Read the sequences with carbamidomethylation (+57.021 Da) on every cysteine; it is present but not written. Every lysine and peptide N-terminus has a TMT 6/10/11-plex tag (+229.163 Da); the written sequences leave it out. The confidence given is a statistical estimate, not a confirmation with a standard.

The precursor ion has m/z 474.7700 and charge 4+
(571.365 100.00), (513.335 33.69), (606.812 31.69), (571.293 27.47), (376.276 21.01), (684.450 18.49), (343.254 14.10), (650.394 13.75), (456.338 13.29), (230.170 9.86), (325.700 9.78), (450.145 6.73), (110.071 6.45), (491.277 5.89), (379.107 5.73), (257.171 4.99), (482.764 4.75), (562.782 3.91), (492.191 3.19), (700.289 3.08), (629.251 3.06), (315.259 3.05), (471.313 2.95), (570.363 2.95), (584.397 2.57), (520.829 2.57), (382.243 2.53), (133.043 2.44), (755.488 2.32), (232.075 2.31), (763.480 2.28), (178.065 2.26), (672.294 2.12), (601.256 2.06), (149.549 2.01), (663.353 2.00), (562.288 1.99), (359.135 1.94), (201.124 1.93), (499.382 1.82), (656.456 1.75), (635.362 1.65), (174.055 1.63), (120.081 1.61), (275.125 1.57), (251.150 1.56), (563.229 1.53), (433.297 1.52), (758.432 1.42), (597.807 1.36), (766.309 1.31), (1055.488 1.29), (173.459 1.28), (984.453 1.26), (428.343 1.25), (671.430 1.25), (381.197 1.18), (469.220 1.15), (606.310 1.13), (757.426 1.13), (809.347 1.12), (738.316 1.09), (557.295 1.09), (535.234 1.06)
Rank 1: LLDIACW(+31.99)IHHK
ID confidence: 90%
Modifications: dioxidation on W7
Elemental formula: C81[13C]8H140N20[15N]2O21S
Theoretical neutral mass: 1895.0493 Da
Error: +0.8 ppm
Intensity explained: 87%
Backbone bonds with an ion: 10 of 10
From protein: Cathepsin D (CTSD, P07339)
Position in protein: 112-122
Taxon: Homo sapiens
Observed mass: 1895.051 Da
Peak assignments:
mz,ion
571.37,b(3)
513.34,y(2)
606.81,y(7)²⁺
571.29,y(6)²⁺
376.28,y(1)
684.45,b(4)
343.25,b(1)
650.39,y(3)
456.34,b(2)
230.17,intact tag
325.70,y(3)²⁺
450.15,internal ACW(+31.99)
110.07,H immonium
491.28,y(5)²⁺
379.11,internal CW(+31.99)
257.17,y(2)²⁺
482.76,y(5)-NH3²⁺
562.78,y(6)-NH3²⁺
492.19,internal CW(+31.99)I
629.25,internal CW(+31.99)IH
315.26,a(1)
382.24,y(4)²⁺
133.04,C(cam) immonium
755.49,b(5)
232.08,internal AC
763.48,y(4)
663.35,y(8)²⁺
656.46,a(4)
275.13,internal HH
251.15,internal IH
563.23,internal IACW(+31.99)
428.34,a(2)
381.20,y(6)³⁺
469.22,internal W(+31.99)IH

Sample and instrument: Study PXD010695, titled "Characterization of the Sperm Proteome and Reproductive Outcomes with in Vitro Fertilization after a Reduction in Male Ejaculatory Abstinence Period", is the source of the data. Sample species: Homo sapiens. The sample: material: sperm from semen; clinical group: normal. Protease used: trypsin. For these measurements the instrument was Orbitrap Fusion and fragmentation was done by HCD.